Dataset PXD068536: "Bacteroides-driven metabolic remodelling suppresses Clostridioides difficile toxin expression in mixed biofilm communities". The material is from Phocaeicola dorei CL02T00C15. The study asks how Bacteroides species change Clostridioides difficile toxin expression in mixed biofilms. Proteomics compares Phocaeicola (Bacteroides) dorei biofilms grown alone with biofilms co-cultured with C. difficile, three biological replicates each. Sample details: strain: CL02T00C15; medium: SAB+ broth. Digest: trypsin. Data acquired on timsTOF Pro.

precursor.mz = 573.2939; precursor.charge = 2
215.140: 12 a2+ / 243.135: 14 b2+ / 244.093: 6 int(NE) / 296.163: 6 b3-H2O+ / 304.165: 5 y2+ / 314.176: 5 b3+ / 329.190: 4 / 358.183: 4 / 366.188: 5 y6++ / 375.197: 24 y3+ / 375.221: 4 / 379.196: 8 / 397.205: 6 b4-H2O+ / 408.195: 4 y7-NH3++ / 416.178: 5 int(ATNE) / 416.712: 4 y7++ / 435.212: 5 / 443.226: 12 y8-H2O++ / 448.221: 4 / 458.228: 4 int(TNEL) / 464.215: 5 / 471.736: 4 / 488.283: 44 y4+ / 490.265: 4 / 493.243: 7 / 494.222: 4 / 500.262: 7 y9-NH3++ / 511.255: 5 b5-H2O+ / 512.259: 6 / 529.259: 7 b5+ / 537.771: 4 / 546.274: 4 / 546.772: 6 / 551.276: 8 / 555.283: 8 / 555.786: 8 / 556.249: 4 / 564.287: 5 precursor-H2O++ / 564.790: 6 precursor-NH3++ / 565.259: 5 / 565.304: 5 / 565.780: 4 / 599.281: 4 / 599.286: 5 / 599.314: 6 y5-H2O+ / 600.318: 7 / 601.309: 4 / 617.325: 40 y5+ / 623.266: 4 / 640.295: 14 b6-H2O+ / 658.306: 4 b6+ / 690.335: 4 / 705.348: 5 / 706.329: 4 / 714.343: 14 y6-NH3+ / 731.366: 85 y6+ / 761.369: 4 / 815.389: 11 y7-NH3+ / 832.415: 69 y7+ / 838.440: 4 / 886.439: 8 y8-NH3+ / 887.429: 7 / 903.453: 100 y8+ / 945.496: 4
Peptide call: EIATNELAER
Confidence in the match: 99%
PTMs: none
Monoisotopic mass: 1144.5724 Da
Intensity explained: 76%
Bonds covered: 7 of 9